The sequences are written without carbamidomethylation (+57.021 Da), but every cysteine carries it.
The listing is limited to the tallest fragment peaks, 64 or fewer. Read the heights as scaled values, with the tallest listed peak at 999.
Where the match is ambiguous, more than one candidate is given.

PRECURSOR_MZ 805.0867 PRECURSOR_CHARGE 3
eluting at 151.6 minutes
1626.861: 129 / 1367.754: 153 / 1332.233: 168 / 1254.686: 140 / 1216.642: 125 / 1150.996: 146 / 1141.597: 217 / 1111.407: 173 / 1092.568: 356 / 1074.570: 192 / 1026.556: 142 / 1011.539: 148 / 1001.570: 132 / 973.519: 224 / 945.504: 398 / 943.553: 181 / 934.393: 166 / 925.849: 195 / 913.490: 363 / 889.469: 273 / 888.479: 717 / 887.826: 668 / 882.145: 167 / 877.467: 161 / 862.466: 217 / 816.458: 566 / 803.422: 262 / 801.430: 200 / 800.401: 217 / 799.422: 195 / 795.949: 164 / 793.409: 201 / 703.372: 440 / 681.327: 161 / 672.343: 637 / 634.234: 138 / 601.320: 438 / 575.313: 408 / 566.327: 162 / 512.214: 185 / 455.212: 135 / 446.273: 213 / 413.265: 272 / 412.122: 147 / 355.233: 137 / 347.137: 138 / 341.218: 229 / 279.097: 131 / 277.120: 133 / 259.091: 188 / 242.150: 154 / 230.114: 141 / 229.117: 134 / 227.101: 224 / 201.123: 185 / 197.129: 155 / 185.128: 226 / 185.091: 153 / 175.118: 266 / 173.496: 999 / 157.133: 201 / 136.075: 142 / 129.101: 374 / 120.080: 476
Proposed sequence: QSMVTLKPSTTFFELQESIAR [fairly high]
Mods: none | Molecular formula: C107H173N27O34S | Theoretical neutral mass: 2412.2359 Da | Precursor error: +1.0 ppm | Bonds covered: 9 of 20 | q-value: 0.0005 | Protein: Deubiquitinating protein VCPIP1 (Vcpip1, Q8CDG3) | Species: Mus musculus | Order not shown by the fragments: Q1-M3, V4-L6, K7-F12, S18-A20
Matched peaks:
120.080 → Imm-F
175.118 → y1
347.137 → b3
446.273 → y4
575.313 → y5
681.327 → int PSTTFF
703.372 → y6
799.422 → p-NH3^3
816.458 → y7
877.467 → y15^2
945.504 → y8
1074.570 → y9-H2O
1092.568 → y9

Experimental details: The sample comes from Mus musculus. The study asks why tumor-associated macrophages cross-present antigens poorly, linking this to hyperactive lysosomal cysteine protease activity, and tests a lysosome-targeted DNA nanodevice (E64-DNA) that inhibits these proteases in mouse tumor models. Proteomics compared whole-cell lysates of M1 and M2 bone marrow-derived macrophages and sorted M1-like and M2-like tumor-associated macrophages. The enzyme used for digestion was trypsin. Fragmentation was carried out by HCD, with Orbitrap Fusion Lumos as the instrument.